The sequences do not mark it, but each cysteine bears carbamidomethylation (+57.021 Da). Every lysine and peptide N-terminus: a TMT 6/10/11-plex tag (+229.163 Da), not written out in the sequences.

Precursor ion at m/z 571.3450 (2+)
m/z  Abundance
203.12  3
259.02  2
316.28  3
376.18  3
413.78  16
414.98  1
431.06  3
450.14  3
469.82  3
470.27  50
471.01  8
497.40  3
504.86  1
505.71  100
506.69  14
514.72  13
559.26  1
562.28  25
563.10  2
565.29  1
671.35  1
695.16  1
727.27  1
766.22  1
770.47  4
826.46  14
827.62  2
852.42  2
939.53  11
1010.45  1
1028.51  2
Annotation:
y2 +AL 203.12
y3 +I 316.28
b7 826.46
b8 +I 939.53
p-H2O++ 562.28
b7 M+1 827.62
Putative IDs:
- GPSAANVIAL, probability 99%
PTMs: only the fixed ones | Calculated monoisotopic mass: 1140.6706 Da | Share of listed intensity explained: 19% | Source protein: Cold shock-like protein CspE (cspE, P0A974) | Position in protein: 60-69 | Observed mass: 1140.675 Da

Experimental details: The sample comes from Escherichia coli. Experimental condition: strain: DH5-alpha; material: cell lysate digest; medium: LB broth. Proteolysis was carried out with trypsin. Tandem mass spectra were obtained on Orbitrap Fusion by means of CID fragmentation. The fragment scans are low resolution (about ±0.5 m/z).